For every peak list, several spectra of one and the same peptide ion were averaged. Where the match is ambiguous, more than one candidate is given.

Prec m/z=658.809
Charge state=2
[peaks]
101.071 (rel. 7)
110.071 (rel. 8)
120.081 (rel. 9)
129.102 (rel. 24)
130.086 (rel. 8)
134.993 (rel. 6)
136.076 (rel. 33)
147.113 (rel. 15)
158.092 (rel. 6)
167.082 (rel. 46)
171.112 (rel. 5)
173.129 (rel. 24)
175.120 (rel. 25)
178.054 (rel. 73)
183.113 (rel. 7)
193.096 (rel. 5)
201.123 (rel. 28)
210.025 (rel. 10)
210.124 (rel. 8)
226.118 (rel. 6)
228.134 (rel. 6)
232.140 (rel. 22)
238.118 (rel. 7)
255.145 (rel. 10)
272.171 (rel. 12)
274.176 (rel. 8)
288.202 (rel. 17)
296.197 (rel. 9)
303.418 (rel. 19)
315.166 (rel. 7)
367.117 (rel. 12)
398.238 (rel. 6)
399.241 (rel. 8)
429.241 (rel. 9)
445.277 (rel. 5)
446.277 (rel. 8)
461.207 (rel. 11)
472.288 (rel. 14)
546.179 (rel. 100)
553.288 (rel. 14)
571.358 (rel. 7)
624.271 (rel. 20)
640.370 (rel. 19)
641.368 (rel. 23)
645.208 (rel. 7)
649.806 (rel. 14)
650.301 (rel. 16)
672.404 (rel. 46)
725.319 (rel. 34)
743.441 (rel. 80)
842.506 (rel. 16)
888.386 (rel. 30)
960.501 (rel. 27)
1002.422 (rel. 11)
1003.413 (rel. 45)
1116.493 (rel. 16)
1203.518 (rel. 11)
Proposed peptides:
  LSIN(deam)YTYNDGR [99%]
Modified residues: deamidation on N4
From protein: Colicin I receptor (cirA, P17315)
Protein positions: 545-555
Fragment assignments:
- y8, 1003.413
- y6, 725.319
- Imm-Y, 136.076
- y7, 888.386
- b2, 201.123
- y1, 175.120
- a2, 173.129
- y2, 232.140
- y5, 624.271
- y9, 1116.493
- precursor-NH3^2+, 650.301
- precursor-H2O^2+, 649.806
- y4, 461.207
- y10, 1203.518
- b3-H2O, 296.197
- b4, 429.241
- b2-H2O, 183.113
- y1-NH3, 158.092

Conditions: The sample material stems from Escherichia coli. Fragmentation was done with HCD.